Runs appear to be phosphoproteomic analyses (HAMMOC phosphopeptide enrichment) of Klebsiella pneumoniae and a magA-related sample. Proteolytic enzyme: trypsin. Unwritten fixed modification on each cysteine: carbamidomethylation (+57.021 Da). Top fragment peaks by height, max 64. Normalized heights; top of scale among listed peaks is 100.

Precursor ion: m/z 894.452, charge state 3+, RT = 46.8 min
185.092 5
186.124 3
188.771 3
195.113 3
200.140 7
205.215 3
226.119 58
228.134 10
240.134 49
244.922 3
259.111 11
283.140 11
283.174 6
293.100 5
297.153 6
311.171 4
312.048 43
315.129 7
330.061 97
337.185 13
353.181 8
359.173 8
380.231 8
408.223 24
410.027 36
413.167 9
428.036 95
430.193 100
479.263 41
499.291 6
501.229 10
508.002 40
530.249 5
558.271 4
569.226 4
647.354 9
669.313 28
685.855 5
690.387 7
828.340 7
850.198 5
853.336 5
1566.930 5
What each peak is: y4 at 430.193, internal-GAP at 226.119, internal-APA at 240.134, internal-PAAPAA at 479.263, y7 at 669.313, internal-PAPAA at 408.223, internal-PAPA at 337.185, internal-PQG at 283.140, y5 at 501.229, b2 at 228.134, y4-NH3 at 413.167, internal-APSP at 353.181, b3 at 359.173, y3-H2O at 315.129, a2 at 200.140, internal-AQP at 297.153, b5 at 558.271, internal-APAA at 311.171
Assignment: NLMAQPAVTAGGAPSPAPAAPAAPAAPQGE
Confidence: 60%
Close rivals: none